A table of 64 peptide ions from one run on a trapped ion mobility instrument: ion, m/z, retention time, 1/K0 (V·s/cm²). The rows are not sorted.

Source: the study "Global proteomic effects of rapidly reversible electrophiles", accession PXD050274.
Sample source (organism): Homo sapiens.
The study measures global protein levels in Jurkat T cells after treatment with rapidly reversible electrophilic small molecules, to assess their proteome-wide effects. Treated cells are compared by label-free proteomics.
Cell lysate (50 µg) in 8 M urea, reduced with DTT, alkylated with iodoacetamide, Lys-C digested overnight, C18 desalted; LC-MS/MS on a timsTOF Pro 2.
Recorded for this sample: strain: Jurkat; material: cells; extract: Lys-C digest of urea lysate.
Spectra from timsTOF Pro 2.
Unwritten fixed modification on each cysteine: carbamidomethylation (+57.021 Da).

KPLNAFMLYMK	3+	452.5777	36.7	0.711
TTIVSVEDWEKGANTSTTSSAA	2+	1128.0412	34.2	1.203
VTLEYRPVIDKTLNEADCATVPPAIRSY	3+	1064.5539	38.0	1.059
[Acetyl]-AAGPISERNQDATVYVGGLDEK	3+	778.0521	33.5	1.000
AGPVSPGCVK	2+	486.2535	19.0	0.780
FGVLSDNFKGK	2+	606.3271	28.4	0.919
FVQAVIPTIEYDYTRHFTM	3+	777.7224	44.4	0.938
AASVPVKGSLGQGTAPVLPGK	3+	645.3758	28.4	0.929
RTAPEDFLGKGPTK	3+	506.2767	23.4	0.786
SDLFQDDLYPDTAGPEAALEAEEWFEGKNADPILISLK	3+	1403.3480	53.7	1.222
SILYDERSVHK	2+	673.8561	20.2	0.927
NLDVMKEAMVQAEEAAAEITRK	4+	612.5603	47.6	0.835
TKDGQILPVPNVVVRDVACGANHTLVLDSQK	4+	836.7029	38.9	1.018
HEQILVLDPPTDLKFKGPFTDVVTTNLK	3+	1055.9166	41.9	1.181
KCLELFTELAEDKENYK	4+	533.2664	34.2	0.775
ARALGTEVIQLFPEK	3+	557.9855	37.4	0.833
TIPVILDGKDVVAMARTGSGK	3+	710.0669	36.0	0.957
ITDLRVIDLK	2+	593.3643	32.1	0.912
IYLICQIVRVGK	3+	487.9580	38.5	0.755
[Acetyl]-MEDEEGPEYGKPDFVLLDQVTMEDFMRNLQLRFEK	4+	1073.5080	55.3	1.158
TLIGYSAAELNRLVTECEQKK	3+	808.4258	39.1	1.025
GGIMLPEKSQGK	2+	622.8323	22.2	0.905
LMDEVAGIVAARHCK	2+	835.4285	29.1	1.125
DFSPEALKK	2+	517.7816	24.1	0.818
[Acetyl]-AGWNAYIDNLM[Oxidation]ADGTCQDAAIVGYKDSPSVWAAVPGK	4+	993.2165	48.2	1.125
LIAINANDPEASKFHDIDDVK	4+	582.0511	31.2	0.853
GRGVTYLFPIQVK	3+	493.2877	37.2	0.765
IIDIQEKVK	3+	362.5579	23.8	0.711
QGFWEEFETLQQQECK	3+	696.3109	43.5	0.914
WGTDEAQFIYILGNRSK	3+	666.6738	41.0	0.900
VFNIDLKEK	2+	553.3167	28.7	0.888
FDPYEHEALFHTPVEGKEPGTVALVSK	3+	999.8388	33.7	1.035
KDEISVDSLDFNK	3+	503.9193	31.3	0.761
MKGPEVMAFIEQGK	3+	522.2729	35.8	0.797
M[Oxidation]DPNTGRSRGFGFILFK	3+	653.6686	36.7	0.848
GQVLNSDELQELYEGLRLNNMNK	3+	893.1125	43.8	1.041
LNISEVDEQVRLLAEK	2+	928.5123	39.8	1.113
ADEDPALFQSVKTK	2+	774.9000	27.4	1.039
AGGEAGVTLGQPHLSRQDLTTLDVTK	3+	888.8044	32.3	1.018
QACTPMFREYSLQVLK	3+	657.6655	36.2	0.873
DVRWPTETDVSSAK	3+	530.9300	28.3	0.794
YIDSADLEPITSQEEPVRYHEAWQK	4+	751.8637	33.2	0.944
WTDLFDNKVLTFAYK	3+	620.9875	43.3	0.835
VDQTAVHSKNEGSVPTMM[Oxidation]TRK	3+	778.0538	33.5	1.000
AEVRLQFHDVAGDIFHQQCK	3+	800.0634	33.4	0.976
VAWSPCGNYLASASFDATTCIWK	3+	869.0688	45.8	1.067
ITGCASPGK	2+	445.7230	13.3	0.747
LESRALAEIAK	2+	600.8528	25.4	0.938
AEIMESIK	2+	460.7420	25.9	0.783
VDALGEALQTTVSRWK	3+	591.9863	40.4	0.841
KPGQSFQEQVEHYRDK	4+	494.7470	21.8	0.724
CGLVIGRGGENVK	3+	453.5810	22.6	0.789
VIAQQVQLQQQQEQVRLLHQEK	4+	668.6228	28.1	0.836
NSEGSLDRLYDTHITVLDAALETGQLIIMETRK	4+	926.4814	53.1	1.056
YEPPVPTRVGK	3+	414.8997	23.4	0.722
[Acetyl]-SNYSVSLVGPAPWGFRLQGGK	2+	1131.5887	45.3	1.235
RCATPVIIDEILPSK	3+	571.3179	37.6	0.737
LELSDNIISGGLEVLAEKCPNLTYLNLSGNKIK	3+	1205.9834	49.1	1.158
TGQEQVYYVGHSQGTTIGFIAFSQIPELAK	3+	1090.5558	45.5	1.116
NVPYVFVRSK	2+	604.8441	28.2	0.900
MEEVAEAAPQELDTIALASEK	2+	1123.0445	39.8	1.195
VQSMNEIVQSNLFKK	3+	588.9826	34.1	0.834
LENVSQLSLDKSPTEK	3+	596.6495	27.3	0.818
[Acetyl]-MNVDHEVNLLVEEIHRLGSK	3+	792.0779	49.2	0.969